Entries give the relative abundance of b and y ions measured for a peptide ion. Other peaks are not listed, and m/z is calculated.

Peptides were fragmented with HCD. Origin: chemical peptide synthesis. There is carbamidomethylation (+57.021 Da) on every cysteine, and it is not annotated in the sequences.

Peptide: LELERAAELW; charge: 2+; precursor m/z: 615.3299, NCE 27
205.097	84	y(1)
243.134	37	b(2)
318.181	35	y(2)
356.218	3	b(3)
392.222	3	b(7)++
447.224	2	y(3)
456.743	16	b(8)++
485.261	1	b(4)
494.267	2	y(8)++
513.285	6	b(9)++
641.362	4	b(5)
712.399	4	b(6)
745.399	5	y(6)
783.436	22	b(7)
874.442	11	y(7)
912.479	90	b(8)
987.526	43	y(8)
1025.563	100	b(9)
1116.568	7	y(9)

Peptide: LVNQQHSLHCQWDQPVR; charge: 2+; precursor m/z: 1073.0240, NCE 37
175.119	28	y(1)
213.160	18	b(2)
327.203	11	b(3)
371.240	34	y(3)
455.261	13	b(4)
499.299	100	y(4)
583.320	9	b(5)
614.326	9	y(5)
720.379	11	b(6)
800.405	12	y(6)
807.411	17	b(7)
928.464	15	y(7)
1088.494	39	y(8)
1225.553	59	y(9)
1338.637	37	y(10)
1425.669	53	y(11)
1562.728	31	y(12)
1646.749	7	b(13)

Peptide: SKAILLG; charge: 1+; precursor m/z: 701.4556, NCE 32
189.123	9	y(2)
216.134	46	b(2)
287.171	45	b(3)
302.207	7	y(3)
400.255	96	b(4)
513.340	100	b(5)
626.424	61	b(6)

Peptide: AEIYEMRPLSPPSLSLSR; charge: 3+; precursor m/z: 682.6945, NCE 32
175.119	9	y(1)
201.087	47	b(2)
314.171	11	b(3)
380.222	9	y(7)++
428.748	36	y(8)++
462.267	4	y(4)
575.351	3	y(5)
577.332	2	y(11)++
655.383	7	y(12)++
662.383	9	y(6)
720.903	34	y(13)++
759.436	28	y(7)
785.424	42	y(14)++
856.489	13	y(8)
866.956	100	y(15)++
893.419	4	b(7)
923.498	51	y(16)++
943.521	4	y(9)
988.019	2	y(17)++
1103.555	2	b(9)
1153.658	11	y(11)
1190.587	10	b(10)

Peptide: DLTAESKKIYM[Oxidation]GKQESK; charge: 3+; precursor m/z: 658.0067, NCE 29
147.113	21	y(1)
229.118	57	b(2)
234.145	36	y(2)
330.166	21	b(3)
363.187	4	y(3)
491.246	4	y(4)
493.734	7	y(8)++
614.324	11	y(10)++
619.341	7	y(5)
676.362	14	y(6)
678.371	11	y(11)++
721.887	32	y(12)++
786.409	39	y(13)++
821.927	71	y(14)++
823.398	4	y(7)
869.938	14	b(15)++
872.451	100	y(15)++
873.468	21	b(8)
913.454	7	b(16)++
986.461	14	y(8)
1099.545	4	y(9)
1227.640	4	y(10)

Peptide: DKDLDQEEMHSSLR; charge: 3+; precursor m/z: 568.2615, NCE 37
175.119	28	y(1)
244.129	14	b(2)
288.203	4	y(2)
300.167	33	y(5)++
359.156	27	b(3)
365.687	12	y(6)++
375.235	24	y(3)
430.208	6	y(7)++
462.267	100	y(4)
487.209	1	b(8)++
494.729	5	y(8)++
558.759	9	y(9)++
587.267	9	b(5)
599.326	89	y(5)
616.272	25	y(10)++
672.814	14	y(11)++
730.366	59	y(6)
844.368	4	b(7)
859.409	53	y(7)
973.411	4	b(8)
988.452	40	y(8)
1104.451	1	b(9)
1116.510	11	y(9)
1231.537	14	y(10)

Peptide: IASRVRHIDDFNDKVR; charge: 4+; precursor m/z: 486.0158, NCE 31
175.119	10	y(1)
185.128	2	b(2)
201.645	5	y(3)++
259.158	7	y(4)++
274.187	24	y(2)
316.180	5	y(5)++
342.219	4	b(6)++
350.205	1	b(9)+++
388.548	12	b(10)+++
389.714	23	y(6)++
402.282	17	y(3)
410.749	3	b(7)++
420.211	1	y(10)+++
447.227	3	y(7)++
467.291	2	b(8)++
475.585	1	b(12)+++
504.741	1	y(8)++
517.309	25	y(4)
524.804	16	b(9)++
561.283	2	y(9)++
582.318	100	b(10)++
589.648	1	b(15)+++
609.991	5	y(15)+++
629.812	2	y(10)++
631.352	9	y(5)
655.852	16	b(11)++
712.873	9	b(12)++
770.387	9	b(13)++

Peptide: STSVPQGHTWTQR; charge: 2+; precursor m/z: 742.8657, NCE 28
175.119	3	y(1)
189.087	5	b(2)
276.119	13	b(3)
303.178	1	y(2)
375.187	5	b(4)
404.225	3	y(3)
507.249	2	y(8)++
555.776	100	y(9)++
590.305	4	y(4)
605.310	8	y(10)++
648.826	7	y(11)++
691.352	6	y(5)
699.350	1	y(12)++
794.379	2	b(8)
828.411	4	y(6)
885.433	9	y(7)
895.427	1	b(9)
1013.491	4	y(8)
1110.544	76	y(9)
1296.644	2	y(11)

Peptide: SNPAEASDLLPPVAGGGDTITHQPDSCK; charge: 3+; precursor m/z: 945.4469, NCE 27
202.082	3	b(2)
299.135	2	b(3)
370.172	3	b(4)
394.175	2	y(3)
499.215	3	b(5)
570.252	3	b(6)
606.255	6	y(5)
657.284	1	b(7)
772.311	2	b(8)
870.404	3	y(17)++
885.395	4	b(9)
918.931	100	y(18)++
972.420	2	y(8)
975.473	12	y(19)++
998.479	3	b(10)
1032.015	4	y(20)++
1089.528	4	y(21)++
1133.044	8	y(22)++
1168.563	6	y(23)++
1186.552	1	y(10)
1233.084	4	y(24)++
1317.129	2	y(26)++
1472.643	1	y(14)
1543.681	1	y(15)
1836.854	3	y(18)

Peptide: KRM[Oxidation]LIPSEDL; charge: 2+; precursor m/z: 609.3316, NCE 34
132.102	28	y(1)
247.129	40	y(2)
285.203	4	b(2)
329.707	7	b(5)++
376.171	5	y(3)
378.233	6	b(6)++
421.749	6	b(7)++
432.239	2	b(3)
463.203	7	y(4)
486.271	13	b(8)++
543.784	34	b(9)++
545.323	15	b(4)
560.256	67	y(5)
658.407	100	b(5)
673.340	3	y(6)
755.460	3	b(6)
842.492	3	b(7)
971.534	7	b(8)
1086.561	5	b(9)
1089.561	1	y(9)

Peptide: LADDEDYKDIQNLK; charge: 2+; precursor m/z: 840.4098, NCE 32
147.113	91	y(1)
185.128	99	b(2)
260.197	67	y(2)
300.155	40	b(3)
374.240	83	y(3)
415.182	42	b(4)
429.756	8	y(7)++
502.298	52	y(4)
511.287	20	y(8)++
533.222	5	b(9)++
544.225	18	b(5)
568.801	13	y(9)++
615.382	74	y(5)
653.794	9	b(11)++
659.252	41	b(6)
690.836	47	y(11)++
710.815	10	b(12)++
730.409	100	y(6)
748.349	73	y(12)++
783.868	66	y(13)++
822.315	12	b(7)
858.504	76	y(7)
950.410	10	b(8)
1021.568	67	y(8)
1065.437	53	b(9)
1136.595	50	y(9)
1178.521	24	b(10)
1265.637	18	y(10)
1306.580	11	b(11)
1380.664	12	y(11)
1420.623	12	b(12)
1495.691	24	y(12)
1533.707	3	b(13)
1566.728	2	y(13)